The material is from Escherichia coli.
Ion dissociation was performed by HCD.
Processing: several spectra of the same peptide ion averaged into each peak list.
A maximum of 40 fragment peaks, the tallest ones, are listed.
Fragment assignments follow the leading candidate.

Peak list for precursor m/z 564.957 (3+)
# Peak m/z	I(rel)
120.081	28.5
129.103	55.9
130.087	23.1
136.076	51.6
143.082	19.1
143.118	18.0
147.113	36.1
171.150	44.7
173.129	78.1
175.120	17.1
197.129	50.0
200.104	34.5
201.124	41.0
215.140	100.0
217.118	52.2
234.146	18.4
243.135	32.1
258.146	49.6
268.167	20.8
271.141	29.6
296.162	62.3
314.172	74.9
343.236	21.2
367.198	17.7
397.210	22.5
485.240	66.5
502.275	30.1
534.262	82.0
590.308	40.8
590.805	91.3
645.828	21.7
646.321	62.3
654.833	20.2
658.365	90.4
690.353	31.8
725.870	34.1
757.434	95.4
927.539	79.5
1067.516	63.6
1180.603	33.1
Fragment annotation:
215.140  a(2)
590.805  y(10)(2+)
534.262  y(9)(2+)
314.172  b(3)
1067.516  y(9)
296.162  b(3)-H2O
646.321  y(11)-NH3(2+)
129.103  y(1)-H2O
217.118  y(2)-NH3
136.076  immonium Y
147.113  y(1)
200.104  int. AQ
725.870  y(13)(2+)
1180.603  y(10)
243.135  b(2)
690.353  y(12)(2+)
271.141  int. AAQ
130.087  y(1)-NH3
397.210  y(3)
645.828  y(11)-H2O(2+)
654.833  y(11)(2+)
143.082  int. AA
234.146  y(2)
367.198  b(4)-H2O
Proposed peptide: ELAAQIGENVRDYSK - 0.99
Modifications: none